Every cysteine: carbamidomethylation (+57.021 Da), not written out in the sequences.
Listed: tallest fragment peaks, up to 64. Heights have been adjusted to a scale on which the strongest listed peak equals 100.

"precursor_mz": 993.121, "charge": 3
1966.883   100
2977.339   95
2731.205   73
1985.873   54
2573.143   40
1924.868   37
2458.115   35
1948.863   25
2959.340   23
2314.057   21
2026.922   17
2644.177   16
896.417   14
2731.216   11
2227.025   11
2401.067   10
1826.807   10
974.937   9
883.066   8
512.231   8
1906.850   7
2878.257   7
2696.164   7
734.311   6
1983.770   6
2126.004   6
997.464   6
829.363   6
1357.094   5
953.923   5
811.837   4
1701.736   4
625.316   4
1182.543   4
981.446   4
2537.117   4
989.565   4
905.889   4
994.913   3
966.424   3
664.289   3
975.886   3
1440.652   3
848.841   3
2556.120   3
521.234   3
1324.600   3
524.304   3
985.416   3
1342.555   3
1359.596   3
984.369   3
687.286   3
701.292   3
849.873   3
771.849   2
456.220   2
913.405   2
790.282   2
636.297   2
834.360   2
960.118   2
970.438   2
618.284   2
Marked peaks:
- y5, 618.284
- a7, 636.297
- b7, 664.289
- b9-H2O, 834.360
- y15++, 849.873
- y26-H2O++, 1357.094
- y16, 1826.807
- y18, 2026.922
- y19, 2126.004
- y20, 2227.025
- y21, 2314.057
- y22, 2401.067
- y23, 2458.115
- y24-NH3, 2556.120
- y24, 2573.143
- y25, 2644.177
- y26, 2731.216
- y27, 2878.257
- precursor, 2977.339
Peptide call: VFSADGSSTVTVQSAADTHHFDVNQDNK
Match probability: 90%
Next best: none
Formula: C125H189N37O48 | Intensity explained: 38% | Bond coverage: 13 of 27 | Neutral mass: 2976.341 Da | Residues whose order the peaks leave open: T11-V12, S14-V23, N24-K28

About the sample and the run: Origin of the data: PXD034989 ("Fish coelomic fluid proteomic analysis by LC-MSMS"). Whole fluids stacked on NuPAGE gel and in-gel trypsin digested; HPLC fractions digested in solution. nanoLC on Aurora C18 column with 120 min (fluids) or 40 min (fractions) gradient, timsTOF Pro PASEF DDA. The protein sample was treated with trypsin for digestion. The mass spectrometer used for acquisition was timsTOF Pro.